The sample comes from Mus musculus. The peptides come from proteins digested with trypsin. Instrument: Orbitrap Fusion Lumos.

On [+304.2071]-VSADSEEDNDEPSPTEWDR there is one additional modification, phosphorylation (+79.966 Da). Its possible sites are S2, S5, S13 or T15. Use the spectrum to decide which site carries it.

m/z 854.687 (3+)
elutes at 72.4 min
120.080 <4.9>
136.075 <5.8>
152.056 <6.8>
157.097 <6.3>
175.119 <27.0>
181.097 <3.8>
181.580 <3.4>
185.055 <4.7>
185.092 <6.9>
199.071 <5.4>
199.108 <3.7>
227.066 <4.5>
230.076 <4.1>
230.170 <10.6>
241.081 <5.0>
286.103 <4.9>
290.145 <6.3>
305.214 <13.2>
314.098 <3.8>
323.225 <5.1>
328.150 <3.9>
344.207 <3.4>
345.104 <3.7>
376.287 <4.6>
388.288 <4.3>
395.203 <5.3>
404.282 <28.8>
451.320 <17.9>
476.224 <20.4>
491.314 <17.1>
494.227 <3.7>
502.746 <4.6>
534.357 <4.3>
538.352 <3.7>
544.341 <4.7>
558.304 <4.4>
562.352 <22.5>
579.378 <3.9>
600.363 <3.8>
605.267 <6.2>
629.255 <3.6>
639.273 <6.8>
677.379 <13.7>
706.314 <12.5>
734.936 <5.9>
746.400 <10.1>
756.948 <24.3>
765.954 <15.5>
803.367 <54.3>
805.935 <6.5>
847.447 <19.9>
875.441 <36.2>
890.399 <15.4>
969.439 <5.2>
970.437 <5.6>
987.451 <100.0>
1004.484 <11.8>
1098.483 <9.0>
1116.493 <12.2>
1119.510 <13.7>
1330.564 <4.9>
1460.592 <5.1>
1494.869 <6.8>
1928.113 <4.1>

Assigned site S5: [+304.2071]-VSADS[+79.9663]EEDNDEPSPTEWDR. What is seen for b2+ at 491.314, b3+ at 562.352 and b4+ at 677.379 fits S5 and does not fit S2. Supporting ion data: y7+ at 890.399, y8+ at 987.451 and y9+ at 1116.493. Fit: S5, not S13. The modification must be on S5, not on T15, to fit y6+ at 803.367, y7+ at 890.399 and y8+ at 987.451.

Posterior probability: 0.99
Matched peaks:
157.10 → internal PS-CO
175.12 → y1+
181.10 → internal PT-H2O
185.09 → internal PS
199.11 → internal PT
230.08 → internal DN
290.15 → y2+
305.21 → cleaved tag
328.15 → internal PTE
345.10 → internal DND
376.29 → a1+
404.28 → b1+
476.22 → y3+
491.31 → b2+
494.23 → y8++
534.36 → a3+
544.34 → b3-H2O+
562.35 → b3+
605.27 → y4+
629.26 → internal PTEWD
677.38 → b4+
706.31 → y5+
746.40 → b5-H3PO4+
803.37 → y6+
875.44 → b6-H3PO4+
890.40 → y7+
969.44 → y8-H2O+
970.44 → y8-H2O+ isotope
987.45 → y8+
1004.48 → b7-H3PO4+
1098.48 → y9-H2O+
1116.49 → y9+
1119.51 → b8-H3PO4+
1460.59 → y12+